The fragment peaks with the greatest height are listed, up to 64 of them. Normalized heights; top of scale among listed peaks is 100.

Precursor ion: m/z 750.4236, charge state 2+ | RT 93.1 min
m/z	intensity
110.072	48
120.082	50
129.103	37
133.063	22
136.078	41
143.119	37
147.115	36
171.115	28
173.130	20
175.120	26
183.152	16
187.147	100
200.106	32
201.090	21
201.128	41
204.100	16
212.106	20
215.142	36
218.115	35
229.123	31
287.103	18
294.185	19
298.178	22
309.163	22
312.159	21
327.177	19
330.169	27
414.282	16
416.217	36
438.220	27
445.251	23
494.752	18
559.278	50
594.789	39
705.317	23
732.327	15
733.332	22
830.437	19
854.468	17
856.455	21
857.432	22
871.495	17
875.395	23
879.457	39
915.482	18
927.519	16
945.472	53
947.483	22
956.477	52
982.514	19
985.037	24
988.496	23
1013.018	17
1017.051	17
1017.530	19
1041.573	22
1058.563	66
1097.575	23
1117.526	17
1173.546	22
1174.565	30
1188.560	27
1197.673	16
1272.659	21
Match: SPLFVGK(carb)VVNPTQA - possible, 40%; something else - possible, 60%
Measured neutral mass: 1498.833 Da
Identified fragments:
120.082,Imm-F
416.217,y4
218.115,y2
200.106,y2-H2O
445.251,b4
298.178,b3
201.090,y2-NH3
871.495,b8

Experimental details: Organism of origin: Homo sapiens. Sample conditions: strain: HK-2; material: cells; treatment: sodium oxalate. For digestion, trypsin was used. Instrument and fragmentation method: Q Exactive, HCD.